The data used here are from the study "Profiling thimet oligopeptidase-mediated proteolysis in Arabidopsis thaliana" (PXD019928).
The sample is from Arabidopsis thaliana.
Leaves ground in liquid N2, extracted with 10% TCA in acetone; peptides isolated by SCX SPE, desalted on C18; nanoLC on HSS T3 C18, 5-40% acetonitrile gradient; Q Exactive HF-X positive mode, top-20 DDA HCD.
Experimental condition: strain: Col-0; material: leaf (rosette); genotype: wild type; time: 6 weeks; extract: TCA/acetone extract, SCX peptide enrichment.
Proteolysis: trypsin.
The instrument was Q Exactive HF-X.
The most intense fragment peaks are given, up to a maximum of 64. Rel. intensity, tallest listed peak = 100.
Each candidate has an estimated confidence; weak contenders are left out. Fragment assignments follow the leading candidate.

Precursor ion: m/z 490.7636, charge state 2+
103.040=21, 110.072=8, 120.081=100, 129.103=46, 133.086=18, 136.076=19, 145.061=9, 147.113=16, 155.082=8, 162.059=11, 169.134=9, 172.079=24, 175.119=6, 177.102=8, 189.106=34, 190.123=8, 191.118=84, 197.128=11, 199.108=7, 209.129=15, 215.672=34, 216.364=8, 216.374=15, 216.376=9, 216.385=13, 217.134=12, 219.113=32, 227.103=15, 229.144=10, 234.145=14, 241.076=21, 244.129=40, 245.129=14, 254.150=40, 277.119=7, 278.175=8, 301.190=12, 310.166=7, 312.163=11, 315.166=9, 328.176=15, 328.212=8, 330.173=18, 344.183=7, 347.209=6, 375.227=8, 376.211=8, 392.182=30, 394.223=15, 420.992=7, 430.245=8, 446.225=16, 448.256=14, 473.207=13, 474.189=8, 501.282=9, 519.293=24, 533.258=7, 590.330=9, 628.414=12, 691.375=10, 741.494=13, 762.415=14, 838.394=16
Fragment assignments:
- F immonium, 120.081
- a2+, 191.118
- b2+, 219.113
- y3+, 244.129
- y4+, 315.166
- KFA internal, 347.209
- FATK internal, 448.256
- b5-H2O+, 501.282
- b5+, 519.293
- y6+, 590.330
- y7+, 691.375
- y8+, 762.415
Sequence: AFATKFAPGA
ID confidence: 99%
Alternatives: -
Modified residues: none; Molecular formula: C47H69N11O12; Mass error: -0.1 ppm; Matched intensity: 32%; Backbone bonds with an ion: 6 of 9; Protein match: Chlorophyll a-b binding protein 3, chloroplastic (LHCB3, Q9S7M0); Protein positions: 256-265; Measured neutral mass: 979.513 Da; Cleavage: one end was not made by the enzyme; Order taken from the database: A1-F2, P8-A10